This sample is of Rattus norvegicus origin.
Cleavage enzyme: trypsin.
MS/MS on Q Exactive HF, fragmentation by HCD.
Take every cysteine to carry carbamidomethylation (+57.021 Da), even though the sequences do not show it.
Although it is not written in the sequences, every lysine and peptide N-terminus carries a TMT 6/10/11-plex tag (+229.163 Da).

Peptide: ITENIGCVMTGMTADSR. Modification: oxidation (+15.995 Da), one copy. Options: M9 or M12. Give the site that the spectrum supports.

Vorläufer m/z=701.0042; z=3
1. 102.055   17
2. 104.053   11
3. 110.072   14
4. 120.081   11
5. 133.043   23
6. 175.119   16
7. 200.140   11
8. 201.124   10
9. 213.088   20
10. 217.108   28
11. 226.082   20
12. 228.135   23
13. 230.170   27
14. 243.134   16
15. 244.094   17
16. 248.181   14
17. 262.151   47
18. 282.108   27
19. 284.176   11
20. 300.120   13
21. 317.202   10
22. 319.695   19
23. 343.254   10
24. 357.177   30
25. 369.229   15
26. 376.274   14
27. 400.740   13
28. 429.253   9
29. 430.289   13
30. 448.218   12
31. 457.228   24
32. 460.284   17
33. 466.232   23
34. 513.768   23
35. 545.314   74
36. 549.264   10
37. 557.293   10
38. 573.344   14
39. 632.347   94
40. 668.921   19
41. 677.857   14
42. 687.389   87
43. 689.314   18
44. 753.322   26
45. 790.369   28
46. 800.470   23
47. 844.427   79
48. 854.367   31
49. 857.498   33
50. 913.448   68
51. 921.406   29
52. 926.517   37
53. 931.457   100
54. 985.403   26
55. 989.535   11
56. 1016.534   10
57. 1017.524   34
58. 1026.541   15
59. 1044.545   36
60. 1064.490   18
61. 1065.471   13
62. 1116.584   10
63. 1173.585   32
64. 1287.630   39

The site is M12, that is, ITENIGCVMTGM(+15.99)TADSR. For y7+ at 753.322 and y8+ at 854.367, M12 gives a match and placement on M9 gives none.

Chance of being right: 0.99
Assigned peaks:
b4+	687.39
y2+	262.15
b7+	1017.52
b6+	857.50
y8+	854.37
internal-ENI	357.18
y9-CH4SO+	921.41
y8-CH4SO+	790.37
whole tag	230.17
y9+	985.40
y7+	753.32
immonium C(cam)	133.04
b5+	800.47
immonium E	102.06
y1+	175.12
b3+	573.34
y4+	448.22
immonium M	104.05
a7+	989.54
y5+	549.26
b8+	1116.58
b1+	343.25